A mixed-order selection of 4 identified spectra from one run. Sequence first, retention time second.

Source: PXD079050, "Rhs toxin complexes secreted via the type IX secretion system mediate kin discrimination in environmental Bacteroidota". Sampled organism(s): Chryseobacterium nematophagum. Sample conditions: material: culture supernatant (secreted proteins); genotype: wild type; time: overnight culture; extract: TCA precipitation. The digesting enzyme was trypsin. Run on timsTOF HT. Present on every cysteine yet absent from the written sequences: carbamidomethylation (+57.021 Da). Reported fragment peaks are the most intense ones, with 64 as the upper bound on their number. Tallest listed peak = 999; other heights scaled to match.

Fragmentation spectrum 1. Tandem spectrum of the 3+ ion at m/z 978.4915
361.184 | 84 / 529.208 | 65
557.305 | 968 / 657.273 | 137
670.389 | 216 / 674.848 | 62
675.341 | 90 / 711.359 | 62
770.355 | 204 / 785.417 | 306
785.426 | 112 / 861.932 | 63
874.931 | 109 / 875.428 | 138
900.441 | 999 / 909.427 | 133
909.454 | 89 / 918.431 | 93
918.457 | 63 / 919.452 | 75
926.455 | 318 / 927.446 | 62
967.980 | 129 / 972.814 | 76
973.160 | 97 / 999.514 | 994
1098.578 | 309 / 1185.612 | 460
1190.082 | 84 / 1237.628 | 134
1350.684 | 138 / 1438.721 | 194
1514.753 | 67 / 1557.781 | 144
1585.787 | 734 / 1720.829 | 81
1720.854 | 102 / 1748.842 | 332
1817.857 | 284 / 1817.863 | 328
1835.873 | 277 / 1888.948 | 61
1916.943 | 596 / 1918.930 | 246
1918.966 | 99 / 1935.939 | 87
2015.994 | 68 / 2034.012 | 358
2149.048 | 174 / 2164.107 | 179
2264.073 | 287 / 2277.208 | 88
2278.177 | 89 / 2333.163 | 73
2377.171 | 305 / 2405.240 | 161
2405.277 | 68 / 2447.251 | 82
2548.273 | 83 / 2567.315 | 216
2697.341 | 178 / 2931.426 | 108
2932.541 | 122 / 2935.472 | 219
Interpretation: AYMYQIRPTISNFYSVVDN(+0.98)LPVGER
How sure: 0.99
Alternatives: none
Identified fragments: y3 361.184, b4 529.208, y5 557.305, b5 657.273, y6 670.389, y12++ 674.848, b12-NH3++ 711.359, b6 770.355, y7 785.417, b14++ 874.931, b14++ 13C 875.428, y8 900.441, b7-NH3 909.427, b15++ 918.431, b7 926.455, b16++ 967.980, p-NH3+++ 972.814, y9 999.514, y10 1098.578, y11 1185.612, b10 1237.628, b12 1438.721, a13 1557.781, b13 1585.787, a14 1720.854, b14 1748.842, b15-H2O 1817.863, b15 1835.873, b16-H2O 1916.943, b17-H2O 2015.994, b17 2034.012, b18 2149.048, y19 2164.107, b19 2264.073, y20 2277.208, b20 2377.171, y21 2405.240
Elution time: 58.2 minutes

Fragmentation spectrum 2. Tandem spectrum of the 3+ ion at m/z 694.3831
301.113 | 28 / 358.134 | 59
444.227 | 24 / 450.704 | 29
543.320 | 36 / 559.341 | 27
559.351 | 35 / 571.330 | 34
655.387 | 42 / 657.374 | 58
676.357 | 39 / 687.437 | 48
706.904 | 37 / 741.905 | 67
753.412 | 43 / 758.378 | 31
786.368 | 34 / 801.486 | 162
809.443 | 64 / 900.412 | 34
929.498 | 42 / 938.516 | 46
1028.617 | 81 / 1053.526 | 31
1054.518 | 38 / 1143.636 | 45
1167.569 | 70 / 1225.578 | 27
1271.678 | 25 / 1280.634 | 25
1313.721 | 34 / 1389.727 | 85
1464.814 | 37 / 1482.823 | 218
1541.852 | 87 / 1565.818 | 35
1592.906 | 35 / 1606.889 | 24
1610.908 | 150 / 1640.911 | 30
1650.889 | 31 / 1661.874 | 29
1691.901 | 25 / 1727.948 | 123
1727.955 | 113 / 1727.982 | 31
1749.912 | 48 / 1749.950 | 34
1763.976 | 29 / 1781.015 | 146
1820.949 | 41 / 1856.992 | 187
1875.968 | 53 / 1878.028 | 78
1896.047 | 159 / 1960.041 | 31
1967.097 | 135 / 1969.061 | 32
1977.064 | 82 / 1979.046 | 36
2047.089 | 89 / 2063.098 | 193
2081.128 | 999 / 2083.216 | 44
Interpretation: NADGIKPIQ(+0.98)DNINKIDAIK
How sure: 0.95
Alternatives: none
Identified fragments: b3 301.113, b4 358.134, y5 559.341, y6 687.437, y13++ 741.905, y7 801.486, b8 809.443, y9 1028.617, b10 1053.526, y10 1143.636, b11 1167.569, b12 1280.634, y13-H2O 1464.814, y13 1482.823, y14-H2O 1592.906, y14 1610.908, y16-NH3 1763.976, y16 1781.015, y17-H2O 1878.028, y17 1896.047, y18 1967.097, p 2081.128
Elution time: 39.4 minutes

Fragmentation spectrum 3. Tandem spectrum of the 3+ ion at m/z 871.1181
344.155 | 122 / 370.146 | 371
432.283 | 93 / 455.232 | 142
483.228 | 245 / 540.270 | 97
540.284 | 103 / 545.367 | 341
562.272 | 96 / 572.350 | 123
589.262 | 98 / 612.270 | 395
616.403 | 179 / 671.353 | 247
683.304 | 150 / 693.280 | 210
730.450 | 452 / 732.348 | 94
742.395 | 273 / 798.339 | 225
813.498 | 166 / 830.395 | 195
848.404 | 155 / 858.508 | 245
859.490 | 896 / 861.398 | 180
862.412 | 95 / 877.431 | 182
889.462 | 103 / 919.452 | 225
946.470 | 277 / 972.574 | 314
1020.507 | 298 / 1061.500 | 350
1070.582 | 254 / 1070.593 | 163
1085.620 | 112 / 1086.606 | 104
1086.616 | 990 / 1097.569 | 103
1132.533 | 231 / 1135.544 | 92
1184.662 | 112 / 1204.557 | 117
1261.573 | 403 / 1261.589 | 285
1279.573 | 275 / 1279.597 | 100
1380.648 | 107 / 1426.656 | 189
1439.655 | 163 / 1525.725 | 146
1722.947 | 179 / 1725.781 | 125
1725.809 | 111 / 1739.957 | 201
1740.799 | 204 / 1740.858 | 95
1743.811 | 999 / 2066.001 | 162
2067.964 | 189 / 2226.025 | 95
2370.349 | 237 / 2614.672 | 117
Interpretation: LIGENSYAATDSGFVNLQ(+0.98)NALIATK
How sure: 0.98
Alternatives: none
Identified fragments: y4 432.283, y5 545.367, y6 616.403, y7 730.450, b8-H2O 830.395, b8 848.404, y8 859.490, b9 919.452, y9 972.574, b10 1020.507, y10 1086.616, b11 1135.544, b12-H2O 1204.557, b13-H2O 1261.573, b13 1279.573, b14 1426.656, b15 1525.725
Elution time: 58.5 minutes

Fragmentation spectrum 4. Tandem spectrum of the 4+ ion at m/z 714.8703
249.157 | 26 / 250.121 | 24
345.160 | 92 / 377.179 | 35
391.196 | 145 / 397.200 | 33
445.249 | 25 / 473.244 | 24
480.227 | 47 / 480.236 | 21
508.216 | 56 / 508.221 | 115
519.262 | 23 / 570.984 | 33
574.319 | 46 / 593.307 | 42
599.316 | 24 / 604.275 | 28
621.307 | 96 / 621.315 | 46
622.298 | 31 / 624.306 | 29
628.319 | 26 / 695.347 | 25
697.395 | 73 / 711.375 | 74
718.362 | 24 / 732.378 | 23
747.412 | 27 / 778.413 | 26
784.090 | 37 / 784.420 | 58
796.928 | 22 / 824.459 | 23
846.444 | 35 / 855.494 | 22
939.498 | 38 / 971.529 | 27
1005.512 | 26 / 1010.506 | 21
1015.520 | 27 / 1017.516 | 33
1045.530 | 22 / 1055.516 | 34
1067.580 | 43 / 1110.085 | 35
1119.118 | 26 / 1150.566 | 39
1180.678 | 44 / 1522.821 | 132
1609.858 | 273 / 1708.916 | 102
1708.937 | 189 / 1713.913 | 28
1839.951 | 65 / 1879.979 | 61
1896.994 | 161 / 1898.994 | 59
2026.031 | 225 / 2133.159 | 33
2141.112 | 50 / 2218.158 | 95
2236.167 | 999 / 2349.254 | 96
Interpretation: MVNYIPIEGMVSQ(+0.98)NVLN(+0.98)KIHNIEAK
How sure: 0.95
Alternatives: none
Identified fragments: b3 345.160, int. NYI 391.196, a4 480.227, b4 508.221, y5 574.319, b5-NH3 604.275, b5 621.307, y12++ 697.395, y6 711.375, b6 718.362, y14-NH3++ 796.928, y7 824.459, y15-NH3++ 846.444, b9 1017.516, y9 1067.580, y20-NH3++ 1110.085, y10 1180.678, y13 1522.821, y14 1609.858, y15 1708.916, y16 1839.951, y17-NH3 1879.979, y17 1896.994, y18 2026.031, y20-H2O 2218.158, y20 2236.167, y21 2349.254
Elution time: 57.5 minutes